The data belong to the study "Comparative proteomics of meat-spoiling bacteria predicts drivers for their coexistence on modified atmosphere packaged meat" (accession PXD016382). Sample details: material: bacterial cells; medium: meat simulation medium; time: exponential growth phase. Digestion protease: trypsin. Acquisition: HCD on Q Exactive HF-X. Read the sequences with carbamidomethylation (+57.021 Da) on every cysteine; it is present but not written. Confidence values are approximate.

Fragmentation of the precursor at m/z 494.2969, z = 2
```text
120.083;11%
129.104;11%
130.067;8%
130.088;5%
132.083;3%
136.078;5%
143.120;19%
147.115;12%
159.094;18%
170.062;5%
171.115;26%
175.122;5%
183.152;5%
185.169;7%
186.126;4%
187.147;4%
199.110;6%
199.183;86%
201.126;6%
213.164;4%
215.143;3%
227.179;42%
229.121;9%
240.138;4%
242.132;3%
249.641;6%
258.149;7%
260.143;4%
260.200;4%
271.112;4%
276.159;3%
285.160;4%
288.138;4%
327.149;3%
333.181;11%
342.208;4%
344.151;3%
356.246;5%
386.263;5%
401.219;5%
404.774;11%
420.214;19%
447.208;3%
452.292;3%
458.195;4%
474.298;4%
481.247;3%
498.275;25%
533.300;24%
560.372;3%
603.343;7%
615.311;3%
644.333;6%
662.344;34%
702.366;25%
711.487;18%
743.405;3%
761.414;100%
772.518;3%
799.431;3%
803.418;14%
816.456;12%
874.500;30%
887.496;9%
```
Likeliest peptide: ILVELSGEK [0.99]
PTMs: none
Precursor mass error: +14.6 ppm
Source protein: Butanediol dehydrogenase (bdhA, A0A1D2L4Z9)
Position in protein: 341-349
Residues the ladder does not order: none
Peak annotations:
m/z 129.104: y1-H2O
m/z 130.088: y1-NH3
m/z 147.115: y1
m/z 185.169: int LV-CO
m/z 199.183: a2
m/z 201.126: int LS
m/z 213.164: int LV
m/z 227.179: b2
m/z 229.121: int VE
m/z 258.149: y2-H2O
m/z 276.159: y2
m/z 333.181: y3
m/z 342.208: int LVE
m/z 420.214: y4
m/z 533.300: y5
m/z 644.333: y6-H2O
m/z 662.344: y6
m/z 743.405: y7-H2O
m/z 761.414: y7
m/z 874.500: y8
Another precursor seems to contribute: VANVEDVLK (2+, m/z 493.79): b2 171.115, y2 260.200, b3 285.160, y4 474.298, y5 603.343, y7 816.456, y8 887.496